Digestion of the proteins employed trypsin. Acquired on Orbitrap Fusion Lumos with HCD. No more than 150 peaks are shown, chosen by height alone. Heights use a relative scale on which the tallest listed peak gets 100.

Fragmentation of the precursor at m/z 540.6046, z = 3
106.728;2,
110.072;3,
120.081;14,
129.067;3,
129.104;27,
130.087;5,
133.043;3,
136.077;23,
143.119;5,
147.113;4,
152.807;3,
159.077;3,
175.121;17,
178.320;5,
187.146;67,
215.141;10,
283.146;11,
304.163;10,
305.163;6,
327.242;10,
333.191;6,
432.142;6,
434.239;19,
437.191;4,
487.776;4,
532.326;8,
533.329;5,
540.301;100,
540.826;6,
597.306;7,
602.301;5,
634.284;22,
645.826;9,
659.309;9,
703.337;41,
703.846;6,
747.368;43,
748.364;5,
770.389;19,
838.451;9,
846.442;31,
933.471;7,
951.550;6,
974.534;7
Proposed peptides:
1. TLDSNDKVLSNEER (99%)
Elemental formula: C65H110N20O28
Share of listed intensity explained: 44%
Bonds covered: 9 of 13
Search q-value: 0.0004
Peak labels:
| m/z | ion |
|---|---|
| 175.121 | y(1)+ |
| 304.163 | y(2)+ |
| 634.284 | y(5)+ |
| 747.368 | y(6)+ |
| 846.442 | y(7)+ |
| 974.534 | y(8)+ |
| 487.776 | y(8)++ |
| 602.301 | y(10)++ |
| 645.826 | y(11)++ |
| 703.337 | y(12)++ |
| 215.141 | b(2)+ |
| 187.146 | a(2)+ |
| 432.142 | int. DSND |